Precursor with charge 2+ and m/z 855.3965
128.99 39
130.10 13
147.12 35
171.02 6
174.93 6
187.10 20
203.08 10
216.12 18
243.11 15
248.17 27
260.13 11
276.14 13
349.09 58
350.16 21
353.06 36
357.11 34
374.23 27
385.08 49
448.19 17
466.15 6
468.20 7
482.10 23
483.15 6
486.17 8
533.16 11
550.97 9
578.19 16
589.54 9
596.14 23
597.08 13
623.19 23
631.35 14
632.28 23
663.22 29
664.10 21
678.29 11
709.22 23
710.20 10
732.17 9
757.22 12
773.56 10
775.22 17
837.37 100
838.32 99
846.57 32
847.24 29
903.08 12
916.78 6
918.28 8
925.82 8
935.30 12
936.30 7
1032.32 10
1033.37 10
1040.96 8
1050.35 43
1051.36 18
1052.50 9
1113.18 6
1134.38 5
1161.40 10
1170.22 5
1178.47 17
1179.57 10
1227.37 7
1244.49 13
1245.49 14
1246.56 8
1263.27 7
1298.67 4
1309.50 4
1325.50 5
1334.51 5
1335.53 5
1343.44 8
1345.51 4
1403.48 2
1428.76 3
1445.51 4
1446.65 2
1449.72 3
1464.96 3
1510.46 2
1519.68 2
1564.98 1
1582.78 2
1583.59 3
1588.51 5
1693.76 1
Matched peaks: 147.12 (y_1), 248.17 (y_2), 349.09 (y_3), 448.19 (y_4), 678.29 (y_6), 935.30 (y_8), 468.20 (y_8^2+), 1050.35 (y_9), 1178.47 (y_10), 1325.50 (y_11), 663.22 (y_11^2+), 385.08 (b_4), 775.22 (b_7), 903.08 (b_8), 1032.32 (b_9), 1161.40 (b_10), 128.99 (y_1-H2O), 918.28 (y_8-NH3), 1033.37 (y_9-NH3), 757.22 (b_7-H2O), 1244.49 (b_11-H2O), 1245.49 (b_11-NH3), 1343.44 (b_12-H2O), 1445.51 (b_13-NH3), 171.02 (a_2), 357.11 (a_4), 632.28 (a_6), 846.57 (precursor-H2O^2+), 936.30 (y_8 isotope), 1051.36 (y_9 isotope), 1179.57 (y_10 isotope), 1246.56 (b_11-NH3 isotope), 1446.65 (b_13-NH3 isotope)
What it could be: {"[Gln->pyro-Glu]-QSGEFKDQEETVTTK": "confident"}
Modifications: cyclisation to pyroglutamate on the N-terminus | Formula: C72H112N18O30 | Monoisotopic mass: 1708.7792 Da | Bonds covered: 11 of 14 | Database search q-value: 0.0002

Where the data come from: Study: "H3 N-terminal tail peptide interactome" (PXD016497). Taxon: Xenopus laevis. The study asks why the histone variant H3.3, and in particular its serine 31, is required for Xenopus gastrulation. Biotinylated H3.3 N-terminal tail peptides (wild type, S31A, phospho-mimic S31D) were used as baits in pull-downs from interphase or mitotic Xenopus egg extracts to identify proteins attracted or repelled by the S31 change. Sample conditions: material: egg extract; extract: biotinylated H3.3 N-terminal tail peptide pull-down, streptavidin beads. Proteins were subjected to digestion with trypsin. Instrument = Orbitrap Fusion; fragmentation = HCD. Expect fragment mass errors of up to 0.5 m/z.